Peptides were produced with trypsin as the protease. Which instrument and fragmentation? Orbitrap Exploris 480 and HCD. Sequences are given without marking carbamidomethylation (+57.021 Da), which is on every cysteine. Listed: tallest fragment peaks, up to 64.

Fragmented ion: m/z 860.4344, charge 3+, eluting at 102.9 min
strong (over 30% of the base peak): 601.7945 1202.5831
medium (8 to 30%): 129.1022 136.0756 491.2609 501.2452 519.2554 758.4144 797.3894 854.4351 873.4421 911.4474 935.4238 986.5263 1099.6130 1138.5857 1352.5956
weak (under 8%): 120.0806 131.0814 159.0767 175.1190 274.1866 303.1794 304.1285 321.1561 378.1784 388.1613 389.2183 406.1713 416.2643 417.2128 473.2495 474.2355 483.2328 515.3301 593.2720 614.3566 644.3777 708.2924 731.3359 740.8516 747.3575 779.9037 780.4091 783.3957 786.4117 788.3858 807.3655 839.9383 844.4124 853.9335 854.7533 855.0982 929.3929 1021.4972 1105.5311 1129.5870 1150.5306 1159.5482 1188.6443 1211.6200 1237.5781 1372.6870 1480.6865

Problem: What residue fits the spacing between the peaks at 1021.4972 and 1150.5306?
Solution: The difference is 129.0334, which corresponds to glutamate (E), residue mass 129.0426.

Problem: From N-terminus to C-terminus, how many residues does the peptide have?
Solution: 22 residues.

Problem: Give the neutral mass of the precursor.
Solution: M = (m/z − 1.00728) × 3 = 2578.281 Da.

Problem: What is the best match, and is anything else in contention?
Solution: ASYSDLIRDESDKLIDNEVIQR (99%)

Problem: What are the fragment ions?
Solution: 175.1190 = y_1 | 303.1794 = y_2 | 416.2643 = y_3 | 515.3301 = y_4 | 644.3777 = y_5 | 758.4144 = y_6 | 873.4421 = y_7 | 986.5263 = y_8 | 1099.6130 = y_9 | 614.3566 = y_10^2 | 779.9037 = y_13^2 | 1129.5870 = y_19^2 | 159.0767 = b_2 | 1021.4972 = b_9 | 1150.5306 = b_10 | 1237.5781 = b_11 | 1352.5956 = b_12 | 1480.6865 = b_13 | 740.8516 = b_13^2 | 797.3894 = b_14^2 | 853.9335 = b_15^2 | 911.4474 = b_16^2 | 304.1285 = b_3-H2O | 788.3858 = b_14-H2O^2 | 131.0814 = a_2 | 854.4351 = parent-H2O^3 | 854.7533 = parent-NH3^3 | 136.0756 = imm Y | 780.4091 = y_13^2 isotope
Likely also present: GSGFGIPGIQVDGM[+15.9949]DVR [z=2] - 274.1866 = y_2 | 406.1713 = b_5 | 519.2554 = b_6 | 593.2720 = y_5 | 786.4117 = b_9 | 807.3655 = y_7 | 935.4238 = y_8 | 1105.5311 = y_10 | 1202.5831 = y_11 | 1372.6870 = y_13